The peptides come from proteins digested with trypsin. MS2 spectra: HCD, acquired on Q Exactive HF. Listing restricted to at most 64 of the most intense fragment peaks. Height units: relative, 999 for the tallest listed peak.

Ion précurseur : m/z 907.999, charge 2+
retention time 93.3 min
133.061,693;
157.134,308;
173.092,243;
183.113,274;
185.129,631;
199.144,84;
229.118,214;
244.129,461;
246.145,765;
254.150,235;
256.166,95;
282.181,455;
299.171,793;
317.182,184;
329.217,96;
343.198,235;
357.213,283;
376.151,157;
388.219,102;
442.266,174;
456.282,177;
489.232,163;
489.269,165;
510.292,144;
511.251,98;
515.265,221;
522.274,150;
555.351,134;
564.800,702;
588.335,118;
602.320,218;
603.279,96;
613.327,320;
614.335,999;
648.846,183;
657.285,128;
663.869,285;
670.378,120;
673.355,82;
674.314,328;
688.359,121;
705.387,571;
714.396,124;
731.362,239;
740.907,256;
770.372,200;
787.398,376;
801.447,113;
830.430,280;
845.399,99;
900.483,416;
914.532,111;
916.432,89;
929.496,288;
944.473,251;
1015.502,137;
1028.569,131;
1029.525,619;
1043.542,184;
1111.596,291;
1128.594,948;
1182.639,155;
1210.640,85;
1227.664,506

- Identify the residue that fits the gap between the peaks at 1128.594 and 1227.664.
  The match is valine (V): gap 99.070, residue mass 99.068.

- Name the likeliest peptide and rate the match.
  LANPDYLIEVVVTAALN (confidence 99%)

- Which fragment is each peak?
  133.061 (y1), 157.134 (a2), 173.092 (internal-TA), 185.129 (b2), 199.144 (internal-VV), 229.118 (y2-NH3), 244.129 (internal-TAA), 246.145 (y2), 256.166 (internal-AAL), 299.171 (b3), 317.182 (y3), 343.198 (internal-VTAA), 357.213 (internal-TAAL), 376.151 (internal-PDY), 388.219 (y4), 489.232 (internal-PDYL), 489.269 (y5), 511.251 (b5), 588.335 (y6), 602.320 (internal-PDYLI), 657.285 (b6-NH3), 670.378 (y7-NH3), 674.314 (b6), 731.362 (internal-PDYLIE), 770.372 (b7-NH3), 787.398 (b7), 900.483 (b8), 1029.525 (b9), 1128.594 (b10), 1210.640 (b11-NH3), 1227.664 (b11)

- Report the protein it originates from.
  Putative translation initiation inhibitor,yjgFfamily (tdcF, Q0KBZ5), residues 119 to 135; it is shared, with other genes numbering 1.

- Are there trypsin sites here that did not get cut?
  No.

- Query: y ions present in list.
  y1, y2, y3, y4, y5 and y6.

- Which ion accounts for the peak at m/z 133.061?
  The identity of the m/z 133.061 peak is y1: the last residue (N), charge 1+.